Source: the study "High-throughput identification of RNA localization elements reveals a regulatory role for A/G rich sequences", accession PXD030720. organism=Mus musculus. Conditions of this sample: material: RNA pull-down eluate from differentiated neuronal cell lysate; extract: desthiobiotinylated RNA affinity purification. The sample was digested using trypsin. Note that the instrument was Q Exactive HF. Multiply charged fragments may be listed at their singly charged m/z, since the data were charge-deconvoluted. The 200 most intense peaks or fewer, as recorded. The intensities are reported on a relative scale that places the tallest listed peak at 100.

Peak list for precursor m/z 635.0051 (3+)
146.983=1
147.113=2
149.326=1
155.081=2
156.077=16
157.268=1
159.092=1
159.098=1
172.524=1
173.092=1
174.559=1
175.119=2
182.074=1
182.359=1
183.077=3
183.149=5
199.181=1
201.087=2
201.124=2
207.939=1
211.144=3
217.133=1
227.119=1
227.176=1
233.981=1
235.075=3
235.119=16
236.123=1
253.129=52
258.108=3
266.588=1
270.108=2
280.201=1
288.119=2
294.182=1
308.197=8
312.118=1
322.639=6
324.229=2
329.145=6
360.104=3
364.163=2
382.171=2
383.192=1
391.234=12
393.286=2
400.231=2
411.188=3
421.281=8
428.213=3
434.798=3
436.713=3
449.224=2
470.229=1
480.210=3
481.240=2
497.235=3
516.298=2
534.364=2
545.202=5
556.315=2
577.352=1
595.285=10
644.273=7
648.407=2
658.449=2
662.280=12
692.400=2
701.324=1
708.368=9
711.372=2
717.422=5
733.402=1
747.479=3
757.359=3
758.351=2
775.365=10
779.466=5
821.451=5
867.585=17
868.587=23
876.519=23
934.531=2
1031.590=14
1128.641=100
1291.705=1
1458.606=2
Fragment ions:
- 156.077: y1
- 253.129: y2
- 382.171: y3
- 481.240: y4
- 595.285: y5
- 708.368: y6
- 821.451: y7
- 934.531: y8
- 1031.590: y9
- 516.298: y9 2+
- 1128.641: y10
- 258.108: b2
- 329.145: b3
- 428.213: b4
- 662.280: b6
- 775.365: b7
- 235.119: y2-H2O
- 364.163: y3-H2O
- 556.315: y10-NH3 2+
- 312.118: b3-NH3
- 411.188: b4-NH3
- 497.235: b5-H2O
- 644.273: b6-H2O
- 711.372: b7-CH4SO
- 757.359: b7-H2O
- 1291.705: b12-NH3
- 173.092: EA-CO internal
- 183.077: EA-H2O internal
- 183.149: IP-CO internal
- 199.181: LL-CO internal
- 201.087: EA internal
- 211.144: IP internal
- 227.176: LL internal
- 235.075: SM(+15.99) internal
- 308.197: IPP internal
- 324.229: PLL internal
- 421.281: IPPL internal
- 534.364: PPLLL internal
- 648.407: PPLLLN internal
- 236.123: y2-H2O isotope
Possible sequences:
#1 QEAVSM(+15.99)IPPLLLNVEPH - firm, 99%
Modified residues: oxidation on M6 | Mass error: +0.7 ppm | Share of listed intensity explained: 68% | Bonds covered: 14 of 16 | Protein: RNA cytosine C(5)-methyltransferase NSUN2 (Nsun2, Q1HFZ0) | Protein positions: 161-177 | Peptide ends: one end was not made by the enzyme